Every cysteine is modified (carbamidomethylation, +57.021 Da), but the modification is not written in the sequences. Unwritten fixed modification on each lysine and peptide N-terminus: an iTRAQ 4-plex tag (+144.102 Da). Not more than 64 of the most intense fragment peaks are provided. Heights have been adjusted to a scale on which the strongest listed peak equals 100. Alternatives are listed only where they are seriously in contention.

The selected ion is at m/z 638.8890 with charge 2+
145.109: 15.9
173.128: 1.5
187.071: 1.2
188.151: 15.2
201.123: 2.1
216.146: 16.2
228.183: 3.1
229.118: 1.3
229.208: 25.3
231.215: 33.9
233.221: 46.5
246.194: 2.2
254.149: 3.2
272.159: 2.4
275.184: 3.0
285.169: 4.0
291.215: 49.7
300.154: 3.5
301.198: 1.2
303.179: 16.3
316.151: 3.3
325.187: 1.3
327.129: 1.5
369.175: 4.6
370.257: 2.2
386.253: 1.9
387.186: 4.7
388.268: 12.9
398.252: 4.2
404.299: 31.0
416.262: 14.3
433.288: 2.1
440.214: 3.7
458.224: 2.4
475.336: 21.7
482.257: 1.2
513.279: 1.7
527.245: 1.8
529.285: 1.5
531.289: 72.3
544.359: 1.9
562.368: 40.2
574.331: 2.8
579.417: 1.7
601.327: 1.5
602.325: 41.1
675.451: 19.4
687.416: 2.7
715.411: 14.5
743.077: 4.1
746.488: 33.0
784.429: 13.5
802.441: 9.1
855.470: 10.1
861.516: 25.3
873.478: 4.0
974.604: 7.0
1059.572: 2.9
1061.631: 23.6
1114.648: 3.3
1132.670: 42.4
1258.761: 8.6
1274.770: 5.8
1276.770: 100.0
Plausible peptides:
- ASLDALSALK	99%
Elemental formula: C51[13C]6H101N13[15N]2O17; Theoretical neutral mass: 1275.7642 Da; Bond coverage: 9 of 9; Measured neutral mass: 1275.763 Da; Order taken from the database: none
Identified fragments:
m/z 291.215: y1
m/z 404.299: y2
m/z 475.336: y3
m/z 562.368: y4
m/z 675.451: y5
m/z 746.488: y6
m/z 861.516: y7
m/z 974.604: y8
m/z 1061.631: y9
m/z 216.146: b1
m/z 303.179: b2
m/z 416.262: b3
m/z 531.289: b4
m/z 602.325: b5
m/z 715.411: b6
m/z 802.441: b7
m/z 873.478: b8
m/z 544.359: y4-H2O
m/z 285.169: b2-H2O
m/z 398.252: b3-H2O
m/z 513.279: b4-H2O
m/z 784.429: b7-H2O
m/z 855.470: b8-H2O
m/z 188.151: a1
m/z 275.184: a2
m/z 388.268: a3
m/z 574.331: a5
m/z 687.416: a6
m/z 1276.770: precursor
m/z 173.128: internal SL-CO
m/z 187.071: internal DA
m/z 201.123: internal SL
m/z 229.118: internal LD
m/z 254.149: internal ALS-H2O
m/z 272.159: internal ALS
m/z 300.154: internal LDA
m/z 316.151: internal SLD
m/z 387.186: internal SLDA
m/z 145.109: cleaved tag

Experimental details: The material is from Neisseria gonorrhoeae. Conditions of this sample: material: cells; medium: GC agar; time: 20 h growth; extract: whole-cell lysate, tryptic peptides; itraq channels: reference strain ATCC 49226 (114) and three cephalosporin-resistant clinical isolates (115, 116, 117). The digest was prepared with trypsin. The instrument was Q Exactive.